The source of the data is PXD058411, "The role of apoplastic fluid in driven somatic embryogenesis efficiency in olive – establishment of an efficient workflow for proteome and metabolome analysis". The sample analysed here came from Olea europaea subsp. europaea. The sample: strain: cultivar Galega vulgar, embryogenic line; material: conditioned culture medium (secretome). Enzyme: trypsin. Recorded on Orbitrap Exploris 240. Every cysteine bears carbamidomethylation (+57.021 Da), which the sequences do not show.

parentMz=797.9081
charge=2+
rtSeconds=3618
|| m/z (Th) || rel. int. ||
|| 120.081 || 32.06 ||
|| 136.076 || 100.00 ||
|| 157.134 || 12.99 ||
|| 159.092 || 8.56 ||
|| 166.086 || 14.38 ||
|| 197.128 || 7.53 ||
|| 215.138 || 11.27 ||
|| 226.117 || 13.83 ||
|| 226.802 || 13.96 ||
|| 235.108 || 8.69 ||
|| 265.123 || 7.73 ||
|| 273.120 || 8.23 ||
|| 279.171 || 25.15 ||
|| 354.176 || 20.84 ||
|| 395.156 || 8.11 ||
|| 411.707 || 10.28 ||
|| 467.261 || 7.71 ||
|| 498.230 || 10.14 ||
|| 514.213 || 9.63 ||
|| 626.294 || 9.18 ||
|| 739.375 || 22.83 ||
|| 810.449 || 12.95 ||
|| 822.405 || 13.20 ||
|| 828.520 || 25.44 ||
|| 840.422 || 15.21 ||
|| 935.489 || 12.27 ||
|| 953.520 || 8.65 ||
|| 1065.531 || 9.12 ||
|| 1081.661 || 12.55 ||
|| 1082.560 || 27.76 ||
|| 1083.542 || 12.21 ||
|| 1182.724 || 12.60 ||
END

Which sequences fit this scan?
TGNPQQITLEYALF (confidence 99%)

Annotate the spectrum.
m/z 120.081: immonium F
m/z 136.076: immonium Y
m/z 166.086: y1
m/z 197.128: int. IT-H2O
m/z 215.138: int. IT
m/z 226.117: int. PQ
m/z 235.108: int. YA
m/z 273.120: b3
m/z 279.171: y2
m/z 354.176: int. PQQ
m/z 467.261: int. PQQI
m/z 498.230: b5
m/z 626.294: b6
m/z 739.375: b7
m/z 822.405: b8-H2O
m/z 840.422: b8
m/z 935.489: b9-H2O
m/z 1065.531: b10-NH3